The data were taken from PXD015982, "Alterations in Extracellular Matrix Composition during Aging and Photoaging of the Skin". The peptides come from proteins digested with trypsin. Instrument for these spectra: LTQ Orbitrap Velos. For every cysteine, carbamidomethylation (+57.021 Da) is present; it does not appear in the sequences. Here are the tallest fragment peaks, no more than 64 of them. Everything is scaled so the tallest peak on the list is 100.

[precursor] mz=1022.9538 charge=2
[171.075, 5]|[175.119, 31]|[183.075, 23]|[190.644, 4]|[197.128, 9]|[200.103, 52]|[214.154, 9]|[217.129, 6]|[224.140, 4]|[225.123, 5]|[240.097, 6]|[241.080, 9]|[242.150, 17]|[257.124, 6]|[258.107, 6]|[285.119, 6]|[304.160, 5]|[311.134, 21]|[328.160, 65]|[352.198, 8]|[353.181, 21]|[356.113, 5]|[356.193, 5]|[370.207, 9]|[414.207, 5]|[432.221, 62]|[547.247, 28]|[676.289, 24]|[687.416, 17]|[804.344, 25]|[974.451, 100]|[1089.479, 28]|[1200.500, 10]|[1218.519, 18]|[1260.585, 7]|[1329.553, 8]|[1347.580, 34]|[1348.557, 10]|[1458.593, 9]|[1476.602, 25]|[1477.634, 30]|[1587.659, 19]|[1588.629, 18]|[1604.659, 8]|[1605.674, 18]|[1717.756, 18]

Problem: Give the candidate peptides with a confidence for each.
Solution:
* AQQLQEEEDGLQEDQER, probability 0.99

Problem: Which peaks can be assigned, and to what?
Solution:
974.45 y8
328.16 b3
432.22 y3
200.10 b2
175.12 y1
1089.48 y9
547.25 y4
1476.60 y12
804.34 y6
676.29 y5
183.08 b2-NH3
311.13 b3-NH3
1218.52 y10
1717.76 y14
242.15 int. QL
1200.50 y10-H2O
1458.59 y12-H2O
214.15 int. QL-CO
370.21 int. QQL
1329.55 y11-H2O
1604.66 y13
258.11 int. QE
240.10 int. QE-H2O
257.12 int. QQ
304.16 y2
414.21 y3-H2O